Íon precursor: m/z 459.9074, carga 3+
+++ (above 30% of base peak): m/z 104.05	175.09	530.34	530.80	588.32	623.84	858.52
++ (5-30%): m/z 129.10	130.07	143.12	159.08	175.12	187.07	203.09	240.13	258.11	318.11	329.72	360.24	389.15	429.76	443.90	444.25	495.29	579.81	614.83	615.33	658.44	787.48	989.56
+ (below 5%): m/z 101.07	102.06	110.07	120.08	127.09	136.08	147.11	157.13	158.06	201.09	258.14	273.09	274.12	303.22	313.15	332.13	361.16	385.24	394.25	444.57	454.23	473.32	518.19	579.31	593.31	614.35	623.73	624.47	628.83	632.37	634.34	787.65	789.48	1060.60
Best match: MADAMAEKGLGKR
Confidence: 99%
Other candidates: n/a
Mods: none; Elemental formula: C56H100N18O18S2; Monoisotopic mass: 1376.6904 Da; Precursor error: +7.2 ppm; Share of listed intensity explained: 87%; Cleavages seen: 12 of 12; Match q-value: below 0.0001; Protein match: Leucine--tRNA ligase (leuS, A0A8S0VVF4); Taxon: Acididesulfobacillus acetoxydans; Measured neutral mass: 1376.700 Da
Ion assignments:
* 102.06 = immonium E
* 104.05 = immonium M
* 159.08 = int. AD-CO
* 175.09 = a2
* 175.12 = y1
* 187.07 = int. AD
* 201.09 = int. AE
* 203.09 = b2
* 240.13 = int. EK-H2O
* 258.11 = int. ADA
* 258.14 = int. EK
* 274.12 = int. AMA
* 303.22 = y2
* 318.11 = b3
* 329.72 = y6^2
* 332.13 = int. MAE
* 360.24 = y3
* 361.16 = a4
* 385.24 = y7-H2O^2
* 389.15 = b4
* 394.25 = y7^2
* 429.76 = y8^2
* 454.23 = precursor-NH3^3
* 473.32 = y4
* 495.29 = y9^2
* 530.34 = y5
* 530.80 = y10^2
* 579.31 = y11-H2O^2
* 579.81 = y11-NH3^2
* 588.32 = y11^2
* 614.83 = y12-H2O^2
* 615.33 = y12-NH3^2
* 623.84 = y12^2
* 658.44 = y6
* 787.48 = y7
* 858.52 = y8
* 989.56 = y9
* 1060.60 = y10

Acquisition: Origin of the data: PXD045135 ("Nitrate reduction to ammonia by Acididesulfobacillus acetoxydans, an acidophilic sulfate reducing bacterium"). The specimen is from Acididesulfobacillus acetoxydans. The sample: strain: DSM 29876; material: cells; medium: anoxic basal medium with glycerol and yeast extract; time: mid-exponential phase; treatment: sulfate as electron acceptor (20 mM sulfate). Cleaved with trypsin. Run on Orbitrap Exploris 480, fragmented with HCD.